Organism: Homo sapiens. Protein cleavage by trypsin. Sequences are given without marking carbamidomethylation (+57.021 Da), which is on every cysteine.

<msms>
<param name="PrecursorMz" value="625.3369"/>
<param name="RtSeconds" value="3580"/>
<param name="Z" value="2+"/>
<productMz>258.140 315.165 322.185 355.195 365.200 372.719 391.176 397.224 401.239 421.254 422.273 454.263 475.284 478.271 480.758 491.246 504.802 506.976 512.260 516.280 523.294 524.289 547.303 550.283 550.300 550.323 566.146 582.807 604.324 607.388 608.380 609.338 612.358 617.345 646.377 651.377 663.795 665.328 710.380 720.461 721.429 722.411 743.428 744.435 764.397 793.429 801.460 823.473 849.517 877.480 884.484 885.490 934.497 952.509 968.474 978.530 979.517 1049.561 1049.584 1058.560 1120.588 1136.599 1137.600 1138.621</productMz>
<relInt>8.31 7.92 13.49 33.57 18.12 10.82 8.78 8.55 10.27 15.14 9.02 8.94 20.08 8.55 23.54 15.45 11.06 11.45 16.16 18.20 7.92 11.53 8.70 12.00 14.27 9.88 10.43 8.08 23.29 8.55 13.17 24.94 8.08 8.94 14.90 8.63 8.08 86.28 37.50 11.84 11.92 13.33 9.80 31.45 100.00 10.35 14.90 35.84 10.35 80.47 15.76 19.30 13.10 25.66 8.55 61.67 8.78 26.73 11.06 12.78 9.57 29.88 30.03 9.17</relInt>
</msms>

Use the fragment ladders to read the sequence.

The precursor m/z of 625.3369 at charge 2+ translates to a neutral mass of 1248.659 Da.

y series, reading in from the C-terminus, initial value water plus a proton (19.018):
y2 322.185: +303.167 = possibly F + R
y3 421.254: +99.069 = V
y4 550.300: +129.046 = E
y5 665.328: +115.028 = D
y6 764.397: +99.069 = V
y7 877.480: +113.083 = L/I
y8 978.530: +101.050 = T
y9 1049.561: +71.031 = A
y10 1136.599: +87.038 = S
Step from the last y ion to MH+: 113.07 = L/I

Putting the steps together: LSATLVDEV[gap 303.167]. This is not a full sequence. L stands for leucine or isoleucine, which have the same mass.

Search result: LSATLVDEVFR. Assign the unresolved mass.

FR accounts for the 303.167 gap (calc. 303.170).
Whole peptide: calculated 1248.671 Da, measured 1248.659.

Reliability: 90%
Fragment annotation: {"y2": 322.19, "b4-H2O": 355.20, "y3": 421.25, "y8-H2O++": 480.76, "y9-H2O++": 516.28, "y4": 550.30, "y5": 665.33, "y6": 764.40, "y7": 877.48, "y8": 978.53, "y9": 1049.56, "y10": 1136.60, "y10 M+1": 1137.60}